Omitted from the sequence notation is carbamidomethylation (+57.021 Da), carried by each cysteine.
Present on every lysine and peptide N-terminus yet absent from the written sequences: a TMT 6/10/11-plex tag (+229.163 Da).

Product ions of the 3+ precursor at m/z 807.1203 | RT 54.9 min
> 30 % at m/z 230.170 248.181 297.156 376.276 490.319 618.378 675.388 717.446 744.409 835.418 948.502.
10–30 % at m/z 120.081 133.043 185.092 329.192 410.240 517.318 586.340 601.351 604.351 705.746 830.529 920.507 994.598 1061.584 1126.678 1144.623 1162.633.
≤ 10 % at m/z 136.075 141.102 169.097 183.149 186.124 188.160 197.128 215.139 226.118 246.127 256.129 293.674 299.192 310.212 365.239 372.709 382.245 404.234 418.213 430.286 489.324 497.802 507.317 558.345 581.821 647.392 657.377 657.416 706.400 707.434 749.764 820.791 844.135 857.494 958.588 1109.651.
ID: SSLSACIITMPAQLVQNK
Estimated confidence: confident, 99%
PTMs: only the fixed ones
Calculated monoisotopic mass: 2418.3380 Da
Precursor error: +0.4 ppm
Bonds covered: 15 of 17
Observed mass: 2418.339 Da
Order not fixed by the main ion series: S1-S2, P11-A12
Peak annotations: 133.04 is C(cam) immonium | 141.10 is int. PA-CO | 169.10 is int. PA | 197.13 is int. IT-H2O | 215.14 is int. IT | 230.17 is tag ion | 297.16 is int. PAQ | 376.28 is y1 | 404.23 is b2 | 410.24 is int. PAQL | 489.32 is a3 | 490.32 is y2 | 517.32 is b3 | 586.34 is b4-H2O | 601.35 is y3-NH3 | 604.35 is b4 | 618.38 is y3 | 647.39 is a5 | 657.38 is b5-H2O | 675.39 is b5 | 717.45 is y4 | 830.53 is y5 | 835.42 is b6 | 920.51 is a7 | 948.50 is b7 | 958.59 is y6 | 1061.58 is b8 | 1109.65 is y8-NH3 | 1126.68 is y8 | 1144.62 is b9-H2O | 1162.63 is b9

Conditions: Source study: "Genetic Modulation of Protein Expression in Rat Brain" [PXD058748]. The origin of the sample is Rattus norvegicus. Sample details: material: whole brain. The proteins had been digested by trypsin. Note that the data were acquired on Orbitrap Fusion with HCD fragmentation.